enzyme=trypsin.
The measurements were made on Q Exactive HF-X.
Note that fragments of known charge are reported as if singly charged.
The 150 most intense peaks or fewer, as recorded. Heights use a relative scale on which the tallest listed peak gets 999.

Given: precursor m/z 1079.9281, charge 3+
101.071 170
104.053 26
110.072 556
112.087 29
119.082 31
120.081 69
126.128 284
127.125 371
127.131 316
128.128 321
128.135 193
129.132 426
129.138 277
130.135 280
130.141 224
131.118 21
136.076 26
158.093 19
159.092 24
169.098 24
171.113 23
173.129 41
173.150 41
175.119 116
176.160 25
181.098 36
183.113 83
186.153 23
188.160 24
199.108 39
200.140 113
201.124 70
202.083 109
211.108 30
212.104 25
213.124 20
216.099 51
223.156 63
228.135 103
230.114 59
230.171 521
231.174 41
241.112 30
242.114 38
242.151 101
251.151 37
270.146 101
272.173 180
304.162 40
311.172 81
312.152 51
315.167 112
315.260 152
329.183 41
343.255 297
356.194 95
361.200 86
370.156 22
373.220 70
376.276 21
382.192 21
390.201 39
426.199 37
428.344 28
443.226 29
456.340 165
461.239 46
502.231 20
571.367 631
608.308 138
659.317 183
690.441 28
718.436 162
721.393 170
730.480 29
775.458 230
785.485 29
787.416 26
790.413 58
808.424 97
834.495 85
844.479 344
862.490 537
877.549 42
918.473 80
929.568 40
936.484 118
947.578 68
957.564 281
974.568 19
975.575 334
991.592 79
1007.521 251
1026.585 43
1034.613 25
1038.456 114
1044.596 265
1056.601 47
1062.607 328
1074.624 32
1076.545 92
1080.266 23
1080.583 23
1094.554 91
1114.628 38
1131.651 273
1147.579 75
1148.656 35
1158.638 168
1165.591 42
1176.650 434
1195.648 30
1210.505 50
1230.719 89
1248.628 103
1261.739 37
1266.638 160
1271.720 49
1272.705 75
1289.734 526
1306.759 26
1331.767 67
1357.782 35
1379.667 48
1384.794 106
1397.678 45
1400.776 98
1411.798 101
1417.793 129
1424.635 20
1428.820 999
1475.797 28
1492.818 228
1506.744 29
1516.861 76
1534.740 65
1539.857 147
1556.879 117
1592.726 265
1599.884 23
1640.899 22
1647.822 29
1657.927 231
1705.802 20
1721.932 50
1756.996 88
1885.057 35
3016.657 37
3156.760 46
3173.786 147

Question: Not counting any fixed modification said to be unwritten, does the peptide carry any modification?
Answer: Yes. Modification list: a TMT 6/10/11-plex tag on the N-terminus, oxidation on M19 and a TMT 6/10/11-plex tag on K22.

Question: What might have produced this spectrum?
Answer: (+229.16)-LLDFGSLSNLQVTQPTVGM(+15.99)NFK(+229.16)TPR
Estimated confidence: 0.99
Other candidates: none

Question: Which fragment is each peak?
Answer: 1428.820 [y11-CH4SO], 571.367 [b3], 862.490 [b6], 1289.734 [b10], 230.171 [cleaved tag], 1176.650 [b9], 129.132 [reporter], 127.125 [reporter], 844.479 [b6-H2O], 975.575 [b7], 1062.607 [b8], 128.128 [reporter], 127.131 [reporter], 343.255 [b1], 126.128 [reporter], 957.564 [b7-H2O], 130.135 [reporter], 129.138 [reporter], 1131.651 [y8-CH4SO], 1044.596 [b8-H2O], 1657.927 [y13-CH4SO], 775.458 [b5], 1492.818 [y11], 130.141 [reporter], 128.135 [reporter], 272.173 [y2], 101.071 [Imm-Q], 1158.638 [b9-H2O], 456.340 [b2], 718.436 [b4], 315.260 [a1], 1417.793 [b11], 1556.879 [y12-CH4SO], 175.119 [y1], 200.140 [int. NL-CO], 315.167 [int. LSN], 202.083 [int. SN], 228.135 [int. NL], 242.151 [int. LQ], 1400.776 [b11-NH3], 356.194 [y3-NH3], 1230.719 [y9-CH4SO], 1756.996 [y14-CH4SO], 834.495 [a6], 183.113 [int. SL-H2O], 311.172 [int. QVT-H2O], 991.592 [y6], 1516.861 [b12], 1272.705 [b10-NH3], 201.124 [int. SL], 373.220 [y3], 120.081 [Imm-F], 947.578 [a7], 1331.767 [y10-CH4SO], 230.114 [int. TQ], 1721.932 [y13], 1271.720 [b10-H2O], 877.549 [y5], 173.129 [int. SL-CO], 231.174 [cleaved tag iso1], 329.183 [int. QVT], 199.108 [int. PT], 1261.739 [a10], 181.098 [int. PT-H2O], 1885.057 [y15-CH4SO], 1148.656 [a9], 1074.624 [y7-CH4SO], 1195.648 [y8], 443.226 [int. SNLQ], 730.480 [y4], 112.087 [Imm-R-NH3], 428.344 [a2], 690.441 [a4], 1475.797 [y11-NH3], 104.053 [Imm-M], 1034.613 [a8], 212.104 [int. TQ-H2O], 171.113 [int. PT-CO], 502.231 [int. PTVGM(+15.99)], 158.093 [y1-NH3], 974.568 [y6-NH3]

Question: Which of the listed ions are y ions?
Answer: y1, y2, y3, y4, y5, y6, y8, y11 and y13.

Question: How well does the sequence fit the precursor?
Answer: Using the theoretical m/z of 1079.9284, one obtains an error of -0.3 ppm.

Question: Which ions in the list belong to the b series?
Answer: b1, b2, b3, b4, b5, b6, b7, b8, b9, b10, b11 and b12.

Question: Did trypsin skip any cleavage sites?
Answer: After K22; 1 in total.